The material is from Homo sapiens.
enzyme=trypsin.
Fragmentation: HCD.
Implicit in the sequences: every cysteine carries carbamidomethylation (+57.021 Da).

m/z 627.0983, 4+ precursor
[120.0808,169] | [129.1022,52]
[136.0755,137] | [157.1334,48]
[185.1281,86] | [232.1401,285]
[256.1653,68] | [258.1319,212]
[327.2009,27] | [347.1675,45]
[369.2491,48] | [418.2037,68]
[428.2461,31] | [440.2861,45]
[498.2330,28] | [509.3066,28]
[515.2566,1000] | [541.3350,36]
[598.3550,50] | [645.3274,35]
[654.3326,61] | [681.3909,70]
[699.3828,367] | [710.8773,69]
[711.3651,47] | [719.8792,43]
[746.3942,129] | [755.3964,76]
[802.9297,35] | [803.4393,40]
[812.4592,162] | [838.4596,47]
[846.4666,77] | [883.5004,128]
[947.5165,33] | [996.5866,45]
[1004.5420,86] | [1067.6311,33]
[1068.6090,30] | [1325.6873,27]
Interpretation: KALDLGTFTGYSALALALALPADGR (prob. 99%)
Modified residues: none | Monoisotopic mass: 2504.3639 Da | Mass error: +0.1 ppm | Taxon: Homo sapiens | Order not shown by the fragments: K1-D4, T7-F8, Y11-A13, A19-L20, G24-R25
Ions assigned: 120.0808: imm(F); 136.0755: imm(Y); 157.1334: internal-AL-CO; 185.1281: internal-AL; 232.1401: y2; 256.1653: internal-ALA; 258.1319: y5++; 347.1675: y3; 369.2491: internal-ALAL; 418.2037: y4; 428.2461: b4; 498.2330: y5-NH3; 515.2566: y5; 541.3350: b5; 598.3550: b6; 654.3326: b13-H2O++; 681.3909: b7-H2O; 699.3828: y7; 710.8773: b14-H2O++; 711.3651: b14-NH3++; 719.8792: b14++; 746.3942: b15-H2O++; 755.3964: b15++; 802.9297: b16-H2O++; 803.4393: b16-NH3++; 812.4592: y8; 838.4596: b17-H2O++; 846.4666: b8; 883.5004: y9; 947.5165: b9; 996.5866: y10; 1004.5420: b10; 1067.6311: y11; 1325.6873: b13